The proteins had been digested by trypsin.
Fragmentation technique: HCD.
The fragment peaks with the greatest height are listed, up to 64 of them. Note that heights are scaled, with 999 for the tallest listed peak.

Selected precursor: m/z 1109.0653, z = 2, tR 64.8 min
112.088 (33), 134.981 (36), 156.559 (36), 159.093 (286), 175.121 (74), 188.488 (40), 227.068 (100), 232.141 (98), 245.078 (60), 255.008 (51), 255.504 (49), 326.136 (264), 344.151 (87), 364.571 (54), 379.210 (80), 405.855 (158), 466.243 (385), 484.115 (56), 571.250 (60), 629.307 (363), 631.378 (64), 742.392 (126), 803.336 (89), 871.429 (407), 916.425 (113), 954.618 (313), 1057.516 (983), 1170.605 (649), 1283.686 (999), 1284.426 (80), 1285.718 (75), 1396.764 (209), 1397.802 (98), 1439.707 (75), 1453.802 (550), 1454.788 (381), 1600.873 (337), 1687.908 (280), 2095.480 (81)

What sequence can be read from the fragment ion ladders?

Neutral precursor mass: 2216.116 Da, from m/z 1109.0653 at charge 2+.

y series from the C-terminal end, starting value H2O + H+ (19.018):
y1 175.121: +156.103 = R
y2 232.141: +57.020 = G
y3 379.210: +147.069 = F
y4 466.243: +87.033 = S
y5 629.307: +163.064 = Y
y6 742.392: +113.085 = L/I
y7 871.429: +129.037 = E
y8 1057.516: +186.087 = W
y9 1170.605: +113.089 = L/I
y10 1283.686: +113.081 = L/I
y11 1396.764: +113.078 = L/I
y12 1453.802: +57.038 = G
y13 1600.873: +147.071 = F
y14 1687.908: +87.035 = S
Step from the final y ion to the whole peptide (MH+): 529.22 = an open gap

The b-ion series, read from the N-terminus, with a start of 1.007 (one proton):
b2 245.078: +244.071 = possibly D + E, or M(+15.99) + P
b3 344.151: +99.073 = V

Given the precursor mass, the b ion at 344.151 and the y ion at 1687.908 break bonds that are 186.07 apart: W

Result: (244.071 Da)VWSFGLLLWELYSFGR, incomplete where a mass is shown. Read L as L or I.

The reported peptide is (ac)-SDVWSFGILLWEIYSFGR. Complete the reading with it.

- (ac)-SD: calculated 244.070, observed 244.071
Total: 2216.094 Da calculated, 2216.116 Da from the precursor.

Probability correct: 99%
Identified fragments: imm. R-NH3 = 112.088, imm. W = 159.093, y1 = 175.121, b2-H2O = 227.068, y2 = 232.141, b2 = 245.078, b3-H2O = 326.136, b3 = 344.151, y3 = 379.210, y4 = 466.243, y5 = 629.307, y6 = 742.392, b7-H2O = 803.336, y7 = 871.429, b8-H2O = 916.425, y8 = 1057.516, y9 = 1170.605, y10 = 1283.686, y11 = 1396.764, y12 = 1453.802, y13 = 1600.873, y14 = 1687.908